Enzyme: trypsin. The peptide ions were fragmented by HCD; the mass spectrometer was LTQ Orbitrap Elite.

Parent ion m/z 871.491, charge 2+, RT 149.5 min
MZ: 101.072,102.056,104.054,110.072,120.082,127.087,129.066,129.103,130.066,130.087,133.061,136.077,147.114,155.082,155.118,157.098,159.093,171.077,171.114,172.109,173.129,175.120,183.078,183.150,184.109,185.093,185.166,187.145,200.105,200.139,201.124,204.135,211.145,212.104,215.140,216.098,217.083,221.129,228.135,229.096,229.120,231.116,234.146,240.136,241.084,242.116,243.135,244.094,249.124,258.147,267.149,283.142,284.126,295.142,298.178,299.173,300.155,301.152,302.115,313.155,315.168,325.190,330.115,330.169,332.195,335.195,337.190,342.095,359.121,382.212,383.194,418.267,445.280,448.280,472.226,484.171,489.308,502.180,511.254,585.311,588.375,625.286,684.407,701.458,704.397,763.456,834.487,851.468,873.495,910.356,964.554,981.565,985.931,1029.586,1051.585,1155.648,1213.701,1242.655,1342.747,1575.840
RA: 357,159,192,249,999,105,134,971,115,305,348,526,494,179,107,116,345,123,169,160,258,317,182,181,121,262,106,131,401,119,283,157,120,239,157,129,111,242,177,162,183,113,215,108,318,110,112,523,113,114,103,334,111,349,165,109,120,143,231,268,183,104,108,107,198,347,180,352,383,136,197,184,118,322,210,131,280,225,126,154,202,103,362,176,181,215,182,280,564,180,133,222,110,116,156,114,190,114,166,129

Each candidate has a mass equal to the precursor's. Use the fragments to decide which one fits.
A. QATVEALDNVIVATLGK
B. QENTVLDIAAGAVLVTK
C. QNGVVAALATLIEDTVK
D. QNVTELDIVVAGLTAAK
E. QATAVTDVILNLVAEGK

Option: A; peptide: QATVEALDNVIVATLGK. How many b and y ions match? 10 for A, 1 for B, 1 for C, 1 for D and 4 for E.

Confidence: very high
Explained peaks:
129.103  y1-H2O+
147.114  y1+
200.105  b2+
101.072  a1+
283.142  b3-H2O+
130.087  y1-NH3+
489.308  y5+
588.375  y6+
383.194  b4-NH3+
418.267  y4+
183.078  b2-NH3+
701.458  y7+
1342.747  y13+
172.109  a2+
102.056  imm. E
204.135  y2+
301.152  b3+
382.212  b4-H2O+
511.254  b5-H2O+
300.155  internal VEA
1029.586  y10+
284.126  b3-NH3+
330.169  internal TVE